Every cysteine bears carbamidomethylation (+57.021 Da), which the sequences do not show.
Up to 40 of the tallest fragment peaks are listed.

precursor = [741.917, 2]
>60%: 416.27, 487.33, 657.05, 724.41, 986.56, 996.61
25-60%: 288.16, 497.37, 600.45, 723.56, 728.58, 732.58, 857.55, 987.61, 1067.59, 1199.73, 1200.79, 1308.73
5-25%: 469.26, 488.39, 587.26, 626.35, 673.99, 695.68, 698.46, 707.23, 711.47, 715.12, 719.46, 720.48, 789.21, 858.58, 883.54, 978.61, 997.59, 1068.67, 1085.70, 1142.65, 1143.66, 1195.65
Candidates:
1. LIGNVEEQLAQLR [0.98]
Modifications: none | Theoretical neutral mass: 1481.8202 Da | Explained intensity: 71% | Neutral mass: 1481.819 Da
Identified fragments: 288.16 -> y(2), 416.27 -> y(3), 487.33 -> y(4), 600.45 -> y(5), 728.58 -> y(6), 857.55 -> y(7), 986.56 -> y(8), 1085.70 -> y(9), 1199.73 -> y(10), 497.37 -> b(5), 626.35 -> b(6), 883.54 -> b(8), 996.61 -> b(9), 1067.59 -> b(10), 1195.65 -> b(11), 1308.73 -> b(12), 711.47 -> y(6)-NH3, 978.61 -> b(9)-H2O, 469.26 -> a(5) or y(4)-H2O, 732.58 -> p-H2O 2+, 488.39 -> y(4) 13C, 858.58 -> y(7) 13C, 987.61 -> y(8) 13C, 997.59 -> b(9) 13C, 1068.67 -> b(10) 13C, 1200.79 -> y(10) 13C

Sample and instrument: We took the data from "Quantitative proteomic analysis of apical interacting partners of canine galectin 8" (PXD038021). The sample was sourced from Canis lupus familiaris. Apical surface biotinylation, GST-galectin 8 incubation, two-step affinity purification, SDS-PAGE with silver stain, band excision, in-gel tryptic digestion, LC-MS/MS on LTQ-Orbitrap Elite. Sample details: treatment: GST-galectin 8 pull-down; extract: apical biotinylation and two-step affinity purification. The protein sample was treated with trypsin for digestion. Fragment spectra were generated by CID and measured on LTQ Orbitrap Elite. The fragment scans are low resolution (about ±0.5 m/z).